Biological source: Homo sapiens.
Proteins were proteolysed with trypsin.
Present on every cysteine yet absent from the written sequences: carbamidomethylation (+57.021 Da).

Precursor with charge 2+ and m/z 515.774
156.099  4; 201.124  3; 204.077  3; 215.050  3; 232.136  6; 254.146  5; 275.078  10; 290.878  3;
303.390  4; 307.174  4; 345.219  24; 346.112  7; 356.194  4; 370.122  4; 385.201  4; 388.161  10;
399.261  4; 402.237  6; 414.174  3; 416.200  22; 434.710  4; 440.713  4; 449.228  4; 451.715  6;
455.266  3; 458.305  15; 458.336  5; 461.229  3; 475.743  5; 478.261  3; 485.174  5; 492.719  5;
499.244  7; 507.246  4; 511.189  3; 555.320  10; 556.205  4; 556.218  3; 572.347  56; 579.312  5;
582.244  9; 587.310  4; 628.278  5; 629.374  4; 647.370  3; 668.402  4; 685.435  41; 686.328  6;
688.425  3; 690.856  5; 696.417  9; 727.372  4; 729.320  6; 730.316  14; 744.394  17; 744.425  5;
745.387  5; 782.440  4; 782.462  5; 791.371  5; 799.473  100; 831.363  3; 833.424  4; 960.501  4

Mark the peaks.
a2 (204.077), y2 (232.136), CN internal (275.078), y3 (345.219), b3 (346.112), CNL internal (388.161), y4 (458.305), y5-NH3 (555.320), b5-NH3 (556.218), y5 (572.347), y6-NH3 (668.402), y6 (685.435), b6 (686.328), y7-NH3 (782.462), y7 (799.473)

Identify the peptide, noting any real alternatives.
ACNLNLIGR 99%

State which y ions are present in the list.
y2, y3, y4, y5, y6 and y7.

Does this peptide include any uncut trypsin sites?
None.

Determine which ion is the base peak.
The signal at m/z 799.473 corresponds to y7, namely the last 7 residues (NLNLIGR), charge 1+.